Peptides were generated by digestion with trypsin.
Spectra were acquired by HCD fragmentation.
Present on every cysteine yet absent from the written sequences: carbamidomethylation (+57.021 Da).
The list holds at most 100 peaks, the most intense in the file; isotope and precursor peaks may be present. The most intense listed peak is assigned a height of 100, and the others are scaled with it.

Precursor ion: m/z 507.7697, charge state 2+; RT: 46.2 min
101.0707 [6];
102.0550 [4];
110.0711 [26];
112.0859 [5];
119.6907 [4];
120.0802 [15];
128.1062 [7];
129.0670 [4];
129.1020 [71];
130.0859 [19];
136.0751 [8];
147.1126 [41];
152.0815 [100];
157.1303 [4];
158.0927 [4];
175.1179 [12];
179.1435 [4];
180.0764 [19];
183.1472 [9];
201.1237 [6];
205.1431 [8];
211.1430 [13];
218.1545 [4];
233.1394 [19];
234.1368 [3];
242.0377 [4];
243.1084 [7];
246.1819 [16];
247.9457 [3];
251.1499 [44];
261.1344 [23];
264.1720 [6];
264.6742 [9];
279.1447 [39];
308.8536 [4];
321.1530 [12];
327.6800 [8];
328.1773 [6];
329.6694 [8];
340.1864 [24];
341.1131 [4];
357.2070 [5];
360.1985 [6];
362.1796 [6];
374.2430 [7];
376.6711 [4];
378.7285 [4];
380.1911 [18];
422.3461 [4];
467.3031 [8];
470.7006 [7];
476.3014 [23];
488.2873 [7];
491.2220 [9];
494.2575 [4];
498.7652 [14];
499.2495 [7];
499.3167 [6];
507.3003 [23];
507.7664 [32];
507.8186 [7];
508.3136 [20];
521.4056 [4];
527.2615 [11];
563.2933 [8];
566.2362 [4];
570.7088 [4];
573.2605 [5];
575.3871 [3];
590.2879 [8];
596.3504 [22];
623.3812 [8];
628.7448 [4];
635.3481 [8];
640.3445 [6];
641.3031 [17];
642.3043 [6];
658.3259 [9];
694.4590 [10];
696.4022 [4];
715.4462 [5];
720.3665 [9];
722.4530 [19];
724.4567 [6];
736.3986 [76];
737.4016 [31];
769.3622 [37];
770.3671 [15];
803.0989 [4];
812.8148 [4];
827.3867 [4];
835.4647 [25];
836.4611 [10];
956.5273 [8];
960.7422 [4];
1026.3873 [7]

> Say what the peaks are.
147.1126 y1, 246.1819 y2, 374.2430 y3, 488.2873 y4, 635.3481 y5, 736.3986 y6, 835.4647 y7, 180.0764 b1, 279.1447 b2, 380.1911 b3, 527.2615 b4, 641.3031 b5, 321.1530 b5^2, 769.3622 b6, 129.1020 y1-H2O, 130.0859 y1-NH3, 261.1344 b2-H2O, 362.1796 b3-H2O, 376.6711 b6-NH3^2, 152.0815 a1, 251.1499 a2, 498.7652 precursor-H2O^2, 201.1237 internal-VT, 243.1084 internal-NQ, 491.2220 internal-TFNQ, 101.0707 imm(Q), 110.0711 imm(H), 120.0802 imm(F), 642.3043 b5 13C, 737.4016 y6 13C, 770.3671 b6 13C, 836.4611 y7 13C

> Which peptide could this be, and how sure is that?
[+42.0106]-HVTFNQVK (99%)

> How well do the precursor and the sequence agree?
The error is -4.5 ppm, given a calculated m/z of 507.7720.

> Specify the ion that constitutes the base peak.
m/z 152.0815 represents a1, namely the first residue (H), charge 1+, minus CO.

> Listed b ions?
b1, b2, b3, b4, b5 and b6.